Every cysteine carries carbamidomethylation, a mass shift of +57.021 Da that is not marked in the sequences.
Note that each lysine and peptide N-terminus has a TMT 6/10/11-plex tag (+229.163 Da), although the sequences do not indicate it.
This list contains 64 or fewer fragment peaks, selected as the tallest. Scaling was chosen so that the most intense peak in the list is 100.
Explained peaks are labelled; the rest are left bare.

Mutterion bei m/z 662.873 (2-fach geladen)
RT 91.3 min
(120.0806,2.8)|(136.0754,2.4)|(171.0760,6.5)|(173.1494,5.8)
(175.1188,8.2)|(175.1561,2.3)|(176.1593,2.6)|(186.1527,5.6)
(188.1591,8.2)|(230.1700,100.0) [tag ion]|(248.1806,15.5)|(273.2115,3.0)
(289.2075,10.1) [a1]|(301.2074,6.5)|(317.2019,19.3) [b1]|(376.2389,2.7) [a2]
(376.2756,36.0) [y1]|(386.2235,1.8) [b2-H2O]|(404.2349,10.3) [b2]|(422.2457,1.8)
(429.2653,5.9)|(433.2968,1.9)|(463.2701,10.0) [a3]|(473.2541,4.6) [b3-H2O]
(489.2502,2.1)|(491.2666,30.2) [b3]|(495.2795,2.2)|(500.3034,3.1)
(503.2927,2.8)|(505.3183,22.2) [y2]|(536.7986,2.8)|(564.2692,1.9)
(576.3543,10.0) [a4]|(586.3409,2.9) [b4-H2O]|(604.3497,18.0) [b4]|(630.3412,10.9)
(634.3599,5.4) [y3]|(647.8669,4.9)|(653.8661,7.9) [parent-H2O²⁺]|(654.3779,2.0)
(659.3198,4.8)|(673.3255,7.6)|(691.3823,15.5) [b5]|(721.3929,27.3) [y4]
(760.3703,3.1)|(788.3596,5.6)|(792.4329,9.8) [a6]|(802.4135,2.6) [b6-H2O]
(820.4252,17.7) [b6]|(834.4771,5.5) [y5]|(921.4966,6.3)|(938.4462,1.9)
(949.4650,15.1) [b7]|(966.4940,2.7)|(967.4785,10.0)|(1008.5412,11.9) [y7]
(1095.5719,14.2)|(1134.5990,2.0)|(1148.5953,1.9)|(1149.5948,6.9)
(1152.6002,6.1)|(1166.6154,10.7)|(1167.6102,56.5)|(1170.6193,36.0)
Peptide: SSSISEEK
How sure: very strong, 99%
Calculated mass: 1323.7288 Da
Intensity explained: 58%
Bond coverage: 7 of 7
Protein: Apoptotic chromatin condensation inducer in the nucleus (ACIN1, Q9UKV3)
Protein positions: 206-213

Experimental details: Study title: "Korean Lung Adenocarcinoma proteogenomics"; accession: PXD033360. The sample under study is from Homo sapiens. Digestion enzyme: trypsin. Instrument: Q Exactive; fragmentation: HCD.